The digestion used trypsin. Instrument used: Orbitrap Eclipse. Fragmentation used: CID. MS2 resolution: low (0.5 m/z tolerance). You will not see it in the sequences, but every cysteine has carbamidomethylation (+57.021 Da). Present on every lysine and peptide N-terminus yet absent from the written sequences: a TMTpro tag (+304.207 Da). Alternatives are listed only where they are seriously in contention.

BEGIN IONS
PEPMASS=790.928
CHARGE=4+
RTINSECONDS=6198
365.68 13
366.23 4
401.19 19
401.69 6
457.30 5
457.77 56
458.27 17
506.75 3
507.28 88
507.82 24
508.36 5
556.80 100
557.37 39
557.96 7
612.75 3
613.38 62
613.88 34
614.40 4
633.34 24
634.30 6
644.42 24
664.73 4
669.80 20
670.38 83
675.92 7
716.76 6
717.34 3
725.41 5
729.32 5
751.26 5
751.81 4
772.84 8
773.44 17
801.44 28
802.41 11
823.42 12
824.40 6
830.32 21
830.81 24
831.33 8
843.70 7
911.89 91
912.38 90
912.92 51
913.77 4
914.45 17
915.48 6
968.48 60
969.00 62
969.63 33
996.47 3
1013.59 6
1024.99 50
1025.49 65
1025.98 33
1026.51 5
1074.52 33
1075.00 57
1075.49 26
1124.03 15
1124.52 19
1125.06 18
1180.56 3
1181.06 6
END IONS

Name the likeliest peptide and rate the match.
AAADPALVVLLYDSEVVAHVPVEAHDR (almost certain)

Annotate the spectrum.
823.42 is y7, 729.32 is y13++, 772.84 is y14++, 830.81 is y15++, 911.89 is y16++, 968.48 is y17++, 1025.49 is y18++, 1075.00 is y19++, 1124.52 is y20++, 1180.56 is y21++, 633.34 is b4, 365.68 is b5++, 801.44 is b6, 401.19 is b6++, 914.45 is b7, 1013.59 is b8, 634.30 is b4 isotope, 802.41 is b6 isotope, 824.40 is y7 isotope, 915.48 is b7 isotope

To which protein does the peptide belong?
5-formyltetrahydrofolate cyclo-ligase (KY5_3384, A0A291Q9V0), residues 163 to 189.

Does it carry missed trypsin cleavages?
No site was missed.